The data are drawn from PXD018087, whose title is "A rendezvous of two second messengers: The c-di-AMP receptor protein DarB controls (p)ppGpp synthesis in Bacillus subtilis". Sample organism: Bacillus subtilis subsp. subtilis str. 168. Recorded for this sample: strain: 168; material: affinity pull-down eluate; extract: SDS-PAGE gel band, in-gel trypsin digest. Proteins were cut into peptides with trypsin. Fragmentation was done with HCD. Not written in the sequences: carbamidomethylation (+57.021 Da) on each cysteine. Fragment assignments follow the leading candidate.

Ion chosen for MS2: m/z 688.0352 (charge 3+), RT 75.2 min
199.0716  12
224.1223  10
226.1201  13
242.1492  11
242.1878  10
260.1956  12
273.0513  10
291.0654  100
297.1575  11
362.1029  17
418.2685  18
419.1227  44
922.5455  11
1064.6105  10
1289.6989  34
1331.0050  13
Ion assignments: {"y2 +LK": 260.1956, "y4 +SA": 418.2685, "y10": 1064.6105, "y12 +PQ": 1289.6989, "b2 +[Formyl]-DM[Oxidation]": 291.0654, "b3 +A": 362.1029, "b4 +G": 419.1227, "y2-H2O": 242.1878, "b2-H2O": 273.0513, "internal PQ": 226.1201, "internal AGL": 242.1492, "internal PQA": 297.1575}
Best match: [Formyl]-DM[Oxidation]AGLLKPQAAYELVSALK (confidence 40%); else something unlisted (confidence 60%)